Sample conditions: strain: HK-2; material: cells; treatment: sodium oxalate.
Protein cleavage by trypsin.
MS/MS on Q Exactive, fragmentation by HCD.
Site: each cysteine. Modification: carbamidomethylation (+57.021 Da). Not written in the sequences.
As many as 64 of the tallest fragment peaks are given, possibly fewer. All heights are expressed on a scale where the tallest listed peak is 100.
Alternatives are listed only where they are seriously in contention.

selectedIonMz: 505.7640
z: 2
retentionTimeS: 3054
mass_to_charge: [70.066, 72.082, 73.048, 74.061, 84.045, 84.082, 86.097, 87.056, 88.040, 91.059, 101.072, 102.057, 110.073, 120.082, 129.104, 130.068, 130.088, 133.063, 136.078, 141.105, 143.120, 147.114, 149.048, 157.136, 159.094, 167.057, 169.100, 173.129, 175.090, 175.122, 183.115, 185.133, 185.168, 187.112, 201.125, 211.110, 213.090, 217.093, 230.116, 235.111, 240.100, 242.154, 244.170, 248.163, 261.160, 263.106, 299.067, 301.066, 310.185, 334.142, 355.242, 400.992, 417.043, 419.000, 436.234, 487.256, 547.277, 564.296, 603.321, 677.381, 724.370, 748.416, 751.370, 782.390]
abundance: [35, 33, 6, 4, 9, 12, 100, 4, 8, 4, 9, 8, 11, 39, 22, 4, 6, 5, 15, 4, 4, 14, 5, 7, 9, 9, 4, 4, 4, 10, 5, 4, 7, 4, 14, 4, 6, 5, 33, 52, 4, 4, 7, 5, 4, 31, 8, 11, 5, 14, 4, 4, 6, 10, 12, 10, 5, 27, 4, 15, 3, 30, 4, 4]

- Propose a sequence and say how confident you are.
  DFAIQFNR (confidence 95%)

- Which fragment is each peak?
  y1 +R at 175.122, y3 +FN at 436.234, y4 +Q at 564.296, y5 +I at 677.381, y6 +A at 748.416, b2 +DF at 263.106, b3 +A at 334.142, y4-NH3 at 547.277, a1 at 88.040, a2 at 235.111, IQ internal at 242.154, Q-NH3 immonium at 84.045, L/I immonium at 86.097, N immonium at 87.056, Q immonium at 101.072, F immonium at 120.082

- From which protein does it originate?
  AP-1 complex subunit beta-1 (AP1B1, Q10567), residues 761 to 768.

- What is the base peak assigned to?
  The identity of the m/z 86.097 peak is L/I immonium: the immonium ion of leucine or isoleucine.

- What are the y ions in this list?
  y1, y3, y4, y5 and y6.